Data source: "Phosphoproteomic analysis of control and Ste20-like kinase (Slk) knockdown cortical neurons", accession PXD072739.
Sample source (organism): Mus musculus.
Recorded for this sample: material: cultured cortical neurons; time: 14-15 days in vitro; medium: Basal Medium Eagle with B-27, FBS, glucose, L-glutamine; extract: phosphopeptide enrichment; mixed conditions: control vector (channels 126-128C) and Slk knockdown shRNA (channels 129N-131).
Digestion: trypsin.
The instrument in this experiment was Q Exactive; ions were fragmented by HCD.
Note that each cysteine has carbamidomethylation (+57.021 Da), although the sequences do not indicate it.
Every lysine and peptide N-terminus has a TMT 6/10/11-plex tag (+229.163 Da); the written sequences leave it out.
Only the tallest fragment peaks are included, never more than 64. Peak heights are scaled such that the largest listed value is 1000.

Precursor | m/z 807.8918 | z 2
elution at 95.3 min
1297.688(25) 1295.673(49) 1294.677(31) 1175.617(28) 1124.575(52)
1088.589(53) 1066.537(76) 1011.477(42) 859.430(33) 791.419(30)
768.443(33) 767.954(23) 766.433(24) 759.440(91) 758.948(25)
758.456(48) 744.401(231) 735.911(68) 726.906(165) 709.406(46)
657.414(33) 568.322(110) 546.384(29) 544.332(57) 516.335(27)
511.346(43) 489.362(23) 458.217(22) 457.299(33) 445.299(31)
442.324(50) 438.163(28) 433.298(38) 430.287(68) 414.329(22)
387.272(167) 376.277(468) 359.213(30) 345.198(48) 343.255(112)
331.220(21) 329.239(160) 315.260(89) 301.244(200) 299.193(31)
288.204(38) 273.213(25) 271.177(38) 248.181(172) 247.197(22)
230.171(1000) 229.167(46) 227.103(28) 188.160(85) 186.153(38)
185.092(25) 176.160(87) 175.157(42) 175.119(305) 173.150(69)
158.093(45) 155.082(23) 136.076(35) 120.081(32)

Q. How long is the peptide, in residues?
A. 13 residues in total.

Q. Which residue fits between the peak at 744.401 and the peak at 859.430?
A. The match is aspartate (D): gap 115.029, residue mass 115.027.

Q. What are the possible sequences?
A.
#1 VLS(+79.97)M(+15.99)DGAGGDVLR	almost certain, 99%

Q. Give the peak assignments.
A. 230.171 -> intact tag; 175.119 -> y1; 744.401 -> y8; 301.244 -> a1; 387.272 -> y3; 329.239 -> b1; 442.324 -> b2; 158.093 -> y1-NH3; 511.346 -> b3-H3PO4; 271.177 -> y2-NH3; 288.204 -> y2; 859.430 -> y9; 414.329 -> a2

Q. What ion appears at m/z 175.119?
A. m/z 175.119 is due to y1, that is, the last residue (R), charge 1+.

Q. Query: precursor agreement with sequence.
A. Computed m/z 807.8916, giving +0.2 ppm error.

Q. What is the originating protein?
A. Pecanex-like protein 3 (Pcnx3, Q8VI59), residues 503 to 515.